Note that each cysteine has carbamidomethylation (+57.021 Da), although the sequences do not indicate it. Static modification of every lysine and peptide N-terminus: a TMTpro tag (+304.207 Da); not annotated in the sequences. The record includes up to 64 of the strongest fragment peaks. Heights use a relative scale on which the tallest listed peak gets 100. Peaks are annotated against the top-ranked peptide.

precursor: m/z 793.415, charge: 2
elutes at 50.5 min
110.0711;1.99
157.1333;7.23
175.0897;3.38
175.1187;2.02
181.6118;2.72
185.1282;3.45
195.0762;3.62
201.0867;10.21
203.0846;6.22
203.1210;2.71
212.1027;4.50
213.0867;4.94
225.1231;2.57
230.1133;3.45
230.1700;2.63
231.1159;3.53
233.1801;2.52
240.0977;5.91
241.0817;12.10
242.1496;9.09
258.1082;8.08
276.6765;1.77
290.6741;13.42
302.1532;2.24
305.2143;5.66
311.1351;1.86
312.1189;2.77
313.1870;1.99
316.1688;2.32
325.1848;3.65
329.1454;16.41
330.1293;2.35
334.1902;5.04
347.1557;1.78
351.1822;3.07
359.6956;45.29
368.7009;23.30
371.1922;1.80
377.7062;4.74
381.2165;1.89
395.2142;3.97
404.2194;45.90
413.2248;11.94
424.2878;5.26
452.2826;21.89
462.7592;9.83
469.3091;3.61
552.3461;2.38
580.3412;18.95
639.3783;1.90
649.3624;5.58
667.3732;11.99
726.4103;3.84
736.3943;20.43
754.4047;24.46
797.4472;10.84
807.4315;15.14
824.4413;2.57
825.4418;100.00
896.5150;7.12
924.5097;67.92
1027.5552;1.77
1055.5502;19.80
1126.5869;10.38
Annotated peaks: {"347.1557": "y3 +QEA", "452.2826": "b1 +F", "580.3412": "b2 +Q", "667.3732": "b3 +S", "754.4047": "b4 +S", "825.4418": "b5 +A", "924.5097": "b6 +V", "1055.5502": "b7 +M", "1126.5869": "b8 +A", "201.0867": "y2-H2O", "329.1454": "y3-H2O", "330.1293": "y3-NH3", "649.3624": "b3-H2O", "736.3943": "b4-H2O", "807.4315": "b5-H2O", "424.2878": "a1", "552.3461": "a2", "639.3783": "a3", "726.4103": "a4", "797.4472": "a5", "896.5150": "a6", "1027.5552": "a7", "157.1333": "int. AL-CO", "175.0897": "int. MA-CO", "185.1282": "int. AL", "203.0846": "int. MA", "203.1210": "int. VM-CO", "230.1133": "int. QE-CO", "231.1159": "int. VM", "240.0977": "int. QE-H2O", "242.1496": "int. LQ", "258.1082": "int. QE", "302.1532": "int. AVM", "313.1870": "int. ALQ", "316.1688": "int. MAL", "371.1922": "int. LQE", "305.2143": "intact tag"}
Possible sequences:
1) FQSSAVMALQEA, 99%
Modified residues: only the fixed ones; Molecular formula: C63[13C]7H113N15[15N]2O22S; Theoretical neutral mass: 1584.8142 Da; Matched intensity: 67%; Backbone bonds with an ion: 9 of 11; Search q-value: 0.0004; Termini: one end was not made by the enzyme; Order not shown by the fragments: Q10-A12

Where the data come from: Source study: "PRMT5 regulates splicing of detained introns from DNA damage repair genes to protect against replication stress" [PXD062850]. The sample was prepared from Homo sapiens. Experimental condition: material: Merkel cell carcinoma cells. The digestion used trypsin. MS/MS on Orbitrap Eclipse, fragmentation by HCD.